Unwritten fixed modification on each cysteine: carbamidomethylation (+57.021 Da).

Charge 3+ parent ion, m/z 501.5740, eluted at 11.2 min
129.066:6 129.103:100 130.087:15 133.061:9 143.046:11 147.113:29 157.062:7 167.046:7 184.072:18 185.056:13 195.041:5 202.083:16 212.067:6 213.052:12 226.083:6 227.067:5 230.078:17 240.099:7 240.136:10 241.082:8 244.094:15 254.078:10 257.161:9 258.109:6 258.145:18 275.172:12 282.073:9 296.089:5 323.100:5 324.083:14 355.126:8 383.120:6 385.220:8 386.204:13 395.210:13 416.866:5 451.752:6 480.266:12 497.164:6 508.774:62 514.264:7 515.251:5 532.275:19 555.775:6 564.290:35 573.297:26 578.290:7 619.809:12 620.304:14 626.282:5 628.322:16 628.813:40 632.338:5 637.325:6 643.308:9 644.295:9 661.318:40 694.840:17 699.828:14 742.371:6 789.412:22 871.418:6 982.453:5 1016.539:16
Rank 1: NDQEGGLKEEQQK
Assignment confidence: 99%
Other contenders: none close
Cleavages seen: 11 of 12; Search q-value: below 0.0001; Protein match: Protein FMP25, mitochondrial (FUG_LOCUS356288, A0A2H3FU61); Position in protein: 229-241; Protein's organism: Gibberella zeae
Ion assignments: 129.103 [y1-H2O], 508.774 [y9 2+], 628.813 [y11-NH3 2+], 661.318 [y5], 564.290 [y10-H2O 2+], 147.113 [y1], 573.297 [y10 2+], 789.412 [y6], 532.275 [y4], 258.145 [y2-NH3], 230.078 [b2], 694.840 [y12 2+], 628.322 [y11-H2O 2+], 1016.539 [y9], 202.083 [a2], 244.094 [int(DQ)], 130.087 [y1-NH3], 395.210 [y6 2+], 386.204 [y3-NH3], 275.172 [y2], 480.266 [y8 2+], 213.052 [b2-NH3], 257.161 [y2-H2O], 643.308 [y5-H2O], 644.295 [y5-NH3], 385.220 [y3-H2O], 514.264 [y4-H2O], 240.099 [int(QE-H2O)], 212.067 [b2-H2O], 258.109 [int(QE)], 451.752 [y7 2+], 637.325 [y11 2+], 515.251 [y4-NH3]

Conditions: Organism: Fusarium graminearum. Sample conditions: extract: stress granule-enriched fraction. The proteins were cleaved with trypsin. Which instrument? Q Exactive.